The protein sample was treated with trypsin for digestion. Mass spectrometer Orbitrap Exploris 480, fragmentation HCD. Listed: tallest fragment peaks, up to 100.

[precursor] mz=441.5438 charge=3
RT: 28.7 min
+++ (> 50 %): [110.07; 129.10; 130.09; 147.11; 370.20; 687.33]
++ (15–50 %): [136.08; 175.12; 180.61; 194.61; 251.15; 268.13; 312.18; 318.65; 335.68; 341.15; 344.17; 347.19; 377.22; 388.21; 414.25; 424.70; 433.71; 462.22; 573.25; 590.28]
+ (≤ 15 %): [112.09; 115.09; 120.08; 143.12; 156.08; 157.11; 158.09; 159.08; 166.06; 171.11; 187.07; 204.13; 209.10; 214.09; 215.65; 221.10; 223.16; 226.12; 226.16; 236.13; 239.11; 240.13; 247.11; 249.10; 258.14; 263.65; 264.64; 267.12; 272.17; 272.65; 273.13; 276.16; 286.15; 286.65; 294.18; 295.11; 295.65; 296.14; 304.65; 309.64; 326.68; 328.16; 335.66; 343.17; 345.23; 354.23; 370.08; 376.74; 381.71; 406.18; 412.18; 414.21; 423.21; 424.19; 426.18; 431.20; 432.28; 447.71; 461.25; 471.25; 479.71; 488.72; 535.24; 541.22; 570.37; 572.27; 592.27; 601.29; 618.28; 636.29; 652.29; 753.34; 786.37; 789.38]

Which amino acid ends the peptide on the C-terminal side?
Lysine (K)

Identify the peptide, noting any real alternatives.
1. HIHM[Oxidation]TPQDAEK (confident)

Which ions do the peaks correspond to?
y1-H2O = 129.10, immonium H = 110.07, b3-H2O = 370.20, y6 = 687.33, y1 = 147.11, y1-NH3 = 130.09, y6²⁺ = 344.17, b3 = 388.21, b4²⁺ = 268.13, b2 = 251.15, int PQD = 341.15, y4 = 462.22, b3²⁺ = 194.61, y3 = 347.19, y5 = 590.28, b5²⁺ = 318.65, y5-NH3 = 573.25, a2 = 223.16, int PQ = 226.12, b8²⁺ = 488.72, int PQDAE = 541.22, y2-H2O = 258.14, b5-H2O²⁺ = 309.64, int PQDA = 412.18, b5 = 636.29, b5-H2O = 618.28, b4-CH4SO = 471.25, b8-H2O²⁺ = 479.71, y5-H2O = 572.27, int DA = 187.07, b7²⁺ = 431.20, b4 = 535.24, y6-NH3²⁺ = 335.66, int DA-CO = 159.08, y2 = 276.16

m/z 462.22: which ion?
The ion at m/z 462.22 is y4, corresponding to the last 4 residues (DAEK), charge 1+.

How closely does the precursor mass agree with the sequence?
The mass error is +0.8 ppm, as the calculated m/z is 441.5434.

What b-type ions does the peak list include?
b2, b3, b4, b5, b7 and b8.